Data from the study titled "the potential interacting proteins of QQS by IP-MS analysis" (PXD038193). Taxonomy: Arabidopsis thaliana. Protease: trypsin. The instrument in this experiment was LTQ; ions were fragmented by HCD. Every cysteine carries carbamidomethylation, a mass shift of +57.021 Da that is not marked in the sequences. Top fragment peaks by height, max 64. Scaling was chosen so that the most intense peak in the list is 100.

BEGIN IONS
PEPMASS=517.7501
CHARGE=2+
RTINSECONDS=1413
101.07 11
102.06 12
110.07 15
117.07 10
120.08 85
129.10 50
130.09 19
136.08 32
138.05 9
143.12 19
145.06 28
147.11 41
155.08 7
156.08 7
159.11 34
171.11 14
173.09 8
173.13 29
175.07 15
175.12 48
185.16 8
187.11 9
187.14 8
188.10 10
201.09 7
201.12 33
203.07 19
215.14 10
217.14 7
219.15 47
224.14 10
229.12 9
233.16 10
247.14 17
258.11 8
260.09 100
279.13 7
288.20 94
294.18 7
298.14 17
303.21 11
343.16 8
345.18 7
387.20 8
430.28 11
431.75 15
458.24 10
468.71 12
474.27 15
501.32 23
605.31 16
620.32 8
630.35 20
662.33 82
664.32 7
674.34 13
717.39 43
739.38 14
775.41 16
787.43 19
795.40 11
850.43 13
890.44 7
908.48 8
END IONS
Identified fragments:
- y1, 175.12
- y2, 288.20
- y4, 474.27
- y5, 605.31
- y6, 662.33
- y7, 775.41
- y8, 890.44
- b2, 145.06
- b3, 260.09
- a2, 117.07
- int. GDLG, 343.16
Top hit: SGDLGMADIR (0.99)
Mods: none; Molecular formula: C41H71N13O16S; Calculated mass: 1033.4862 Da; Cleavages seen: 7 of 9; Protein match: Protein ENDOPLASMIC RETICULUM-ARRESTED PEN3 (EAP3, Q9S7R7); Position in protein: 340-349; Species: Arabidopsis thaliana; Neutral mass: 1033.486 Da; Order taken from the database: S1-G2, A7-D8